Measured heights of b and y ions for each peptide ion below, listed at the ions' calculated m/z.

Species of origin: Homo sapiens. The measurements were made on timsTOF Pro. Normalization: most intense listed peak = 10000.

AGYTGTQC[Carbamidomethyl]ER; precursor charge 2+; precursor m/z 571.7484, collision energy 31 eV
393.177; 6919 <b4+>
464.192; 2981 <y3+>
592.251; 3132 <y4+>
693.298; 4395 <y5+>
750.320; 10000 <y6+>
851.368; 3687 <y7+>
968.378; 3940 <b9+>
1071.452; 4697 <y9+>

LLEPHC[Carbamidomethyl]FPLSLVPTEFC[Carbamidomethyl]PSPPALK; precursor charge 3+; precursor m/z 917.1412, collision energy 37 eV
497.744; 7607 <b8++>
525.340; 7466 <y5+>
554.286; 6899 <b9++>
654.344; 3098 <b11++>
672.337; 10000 <y12++>
703.879; 6196 <b12++>
709.424; 5635 <y7+>
721.871; 6479 <y13++>
778.413; 3381 <y14++>
869.455; 5845 <y8+>
897.429; 4365 <b7+>
940.984; 4436 <b16++>
994.482; 3240 <b8+>
1016.523; 4297 <y9+>
1145.566; 5425 <y10+>
1194.598; 5068 <b10+>
1246.614; 2465 <y11+>
1307.682; 775 <b11+>
1343.666; 3169 <y12+>
1406.750; 6621 <b12+>
1442.735; 1620 <y13+>

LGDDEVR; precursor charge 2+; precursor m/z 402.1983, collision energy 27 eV
274.187; 220 <y2+>
403.230; 1422 <y3+>
518.257; 2155 <y4+>
530.209; 471 <b5+>
633.284; 2301 <y5+>
690.305; 10000 <y6+>

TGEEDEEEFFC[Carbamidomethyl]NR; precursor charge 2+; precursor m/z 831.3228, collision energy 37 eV
288.119; 2482 <b3+>
449.193; 4812 <y3+>
532.189; 3909 <b5+>
596.261; 7368 <y4+>
661.231; 4661 <b6+>
743.329; 8120 <y5+>
790.274; 4436 <b7+>
872.372; 6841 <y6+>
919.316; 3459 <b8+>
1001.415; 1804 <y7+>
1130.457; 7520 <y8+>
1213.453; 3835 <b10+>
1245.484; 10000 <y9+>
1374.527; 5337 <y10+>

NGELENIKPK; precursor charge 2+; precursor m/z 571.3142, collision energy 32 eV
301.114; 5679 <b3+>
372.261; 5386 <y3+>
485.345; 9229 <y4+>
543.241; 4675 <b5+>
599.388; 6333 <y5+>
657.284; 3550 <b6+>
728.430; 10000 <y6+>
770.368; 1538 <b7+>
841.514; 2544 <y7+>
970.557; 4202 <y8+>
1027.578; 2722 <y9+>

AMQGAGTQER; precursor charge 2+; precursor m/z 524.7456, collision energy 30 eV
331.143; 2280 <b3+>
388.165; 1600 <b4+>
516.224; 3750 <b6+>
533.268; 943 <y4+>
590.289; 2302 <y5+>
661.326; 2128 <y6+>
718.348; 10000 <y7+>
745.330; 1622 <b8+>
846.406; 3093 <y8+>

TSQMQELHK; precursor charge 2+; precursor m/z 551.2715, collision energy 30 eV
317.146; 7363 <b3+>
526.298; 10000 <y4+>
654.357; 6899 <y5+>
705.287; 6821 <b6+>
785.397; 8916 <y6+>
913.456; 5117 <y7+>
955.430; 4263 <b8+>
1000.488; 3643 <y8+>

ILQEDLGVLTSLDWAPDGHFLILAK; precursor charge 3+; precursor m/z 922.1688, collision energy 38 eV
555.819; 7910 <y10++>
599.304; 8091 <b5+>
712.388; 5361 <b6+>
769.409; 2546 <b7+>
798.433; 10000 <y14++>
841.949; 8452 <y15++>
868.477; 7002 <b8+>
981.562; 2910 <b9+>
998.549; 7456 <y18++>
1027.059; 6182 <y19++>
1082.609; 5361 <b10+>
1110.631; 3999 <y10+>
1205.636; 5908 <y22++>
1397.752; 4182 <b13+>
1482.774; 9272 <y13+>

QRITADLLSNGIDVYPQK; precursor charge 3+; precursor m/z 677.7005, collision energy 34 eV
398.251; 5728 <b3+>
499.299; 5146 <b4+>
517.269; 10000 <y9++>
535.287; 4417 <y4+>
685.363; 5923 <b6+>
699.373; 4126 <b13++>
798.447; 8643 <b7+>
878.965; 5244 <b16++>
911.531; 5483 <b8+>

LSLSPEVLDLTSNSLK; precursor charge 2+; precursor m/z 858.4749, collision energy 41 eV
314.207; 3958 <b3+>
347.229; 3542 <y3+>
401.239; 10000 <b4+>
461.272; 3281 <y4+>
498.292; 4792 <b5+>
548.304; 5054 <y5+>
649.352; 3958 <y6+>
726.403; 3645 <b7+>
762.436; 3594 <y7+>
839.487; 3125 <b8+>
877.463; 1719 <y8+>
990.547; 8335 <y9+>
1089.615; 1406 <y10+>
1218.658; 2291 <y11+>
1315.710; 4167 <y12+>